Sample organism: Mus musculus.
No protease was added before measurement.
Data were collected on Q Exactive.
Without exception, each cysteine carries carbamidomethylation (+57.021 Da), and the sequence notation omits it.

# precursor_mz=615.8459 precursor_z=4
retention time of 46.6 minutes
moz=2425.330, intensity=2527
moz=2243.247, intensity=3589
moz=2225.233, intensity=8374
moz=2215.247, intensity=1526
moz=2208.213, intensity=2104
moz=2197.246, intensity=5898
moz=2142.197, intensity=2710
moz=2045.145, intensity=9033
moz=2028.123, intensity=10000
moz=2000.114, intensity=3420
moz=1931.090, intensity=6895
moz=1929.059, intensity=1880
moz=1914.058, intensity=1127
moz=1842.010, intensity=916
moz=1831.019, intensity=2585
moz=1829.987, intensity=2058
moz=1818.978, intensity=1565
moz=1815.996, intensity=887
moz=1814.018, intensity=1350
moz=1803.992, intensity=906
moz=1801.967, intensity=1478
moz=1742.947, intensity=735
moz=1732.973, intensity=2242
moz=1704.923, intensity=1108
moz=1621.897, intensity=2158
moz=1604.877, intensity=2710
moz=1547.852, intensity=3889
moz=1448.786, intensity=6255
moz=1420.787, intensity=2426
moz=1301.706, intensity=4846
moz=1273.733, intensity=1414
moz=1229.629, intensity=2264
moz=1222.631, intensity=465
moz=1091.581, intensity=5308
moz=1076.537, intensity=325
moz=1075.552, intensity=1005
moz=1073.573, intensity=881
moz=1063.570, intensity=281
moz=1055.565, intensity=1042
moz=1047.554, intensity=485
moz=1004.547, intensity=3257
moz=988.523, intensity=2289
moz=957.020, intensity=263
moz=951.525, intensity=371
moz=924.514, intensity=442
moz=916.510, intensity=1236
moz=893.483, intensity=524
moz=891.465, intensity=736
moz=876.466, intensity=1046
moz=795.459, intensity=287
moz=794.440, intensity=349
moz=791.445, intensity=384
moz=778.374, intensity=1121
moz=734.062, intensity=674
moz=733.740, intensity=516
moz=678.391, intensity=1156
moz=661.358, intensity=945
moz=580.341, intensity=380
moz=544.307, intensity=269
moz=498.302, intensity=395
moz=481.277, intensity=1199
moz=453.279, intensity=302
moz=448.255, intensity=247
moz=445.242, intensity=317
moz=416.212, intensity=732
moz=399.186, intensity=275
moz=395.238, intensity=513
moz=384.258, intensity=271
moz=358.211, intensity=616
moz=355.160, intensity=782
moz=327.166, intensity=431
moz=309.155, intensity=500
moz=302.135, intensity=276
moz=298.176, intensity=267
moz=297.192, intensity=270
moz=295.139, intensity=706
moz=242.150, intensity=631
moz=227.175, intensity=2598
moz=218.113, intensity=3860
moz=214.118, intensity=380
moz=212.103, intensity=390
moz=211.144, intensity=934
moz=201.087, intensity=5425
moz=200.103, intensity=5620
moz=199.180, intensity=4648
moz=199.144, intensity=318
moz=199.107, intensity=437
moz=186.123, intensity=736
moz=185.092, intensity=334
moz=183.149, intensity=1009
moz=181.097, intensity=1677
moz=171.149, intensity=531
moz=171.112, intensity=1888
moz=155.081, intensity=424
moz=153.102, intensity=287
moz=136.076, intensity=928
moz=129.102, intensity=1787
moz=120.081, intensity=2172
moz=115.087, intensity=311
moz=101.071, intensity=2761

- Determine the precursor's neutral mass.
  2459.354 Da, which is the difference m/z − 1.00728 multiplied by 4.

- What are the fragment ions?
  218.113: y2 +QA, 416.212: y4 +PT, 227.175: b2 +IL, 661.358: b5 +YDR, 1004.547: b8 +NTK, 1091.581: b9 +S, 1301.706: b11 +PL, 1448.786: b12 +F, 1547.852: b13 +V, 1604.877: b14 +G, 1732.973: b15 +K, 1931.090: b17 +VV, 2045.145: b18 +N, 2142.197: b19 +P, 2243.247: b20 +T, 200.103: y2-H2O, 201.087: y2-NH3, 302.135: y3-NH3, 399.186: y4-NH3, 448.255: y9-H2O²⁺, 1073.573: b9-H2O, 1814.018: b16-H2O, 2028.123: b18-NH3, 2225.233: b20-H2O, 199.180: a2, 1420.787: a12, 2215.247: a20, 171.112: internal PT-CO, 171.149: internal VV-CO, 181.097: internal PT-H2O, 183.149: internal PL-CO, 185.092: internal SP, 186.123: internal GK, 199.107: internal PT, 199.144: internal VV, 211.144: internal PL, 212.103: internal NP, 214.118: internal VN, 298.176: internal SPL, 309.155: internal PTQ-H2O, 327.166: internal PTQ, 358.211: internal PLF, 384.258: internal VGKV, 445.242: internal SPLF, 101.071: Q immonium, 120.081: F immonium, 136.076: Y immonium

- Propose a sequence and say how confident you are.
  ILYDRNTKSPLFVGKVVNPTQA - confident

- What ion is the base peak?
  The peak at m/z 2028.123 comes from b18-NH3, that is, the first 18 residues (ILYDRNTKSPLFVGKVVN), charge 1+ after loss of ammonia.

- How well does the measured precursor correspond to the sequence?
  We calculate m/z 615.8457, so the error is +0.3 ppm.

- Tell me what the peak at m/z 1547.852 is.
  Ion: b13. m/z: 1547.852. Corresponds to the first 13 residues (ILYDRNTKSPLFV), charge 1+.

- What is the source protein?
  Alpha-1-antiproteinase (SERPINA1, P34955, Bos taurus), residues 395 to 416.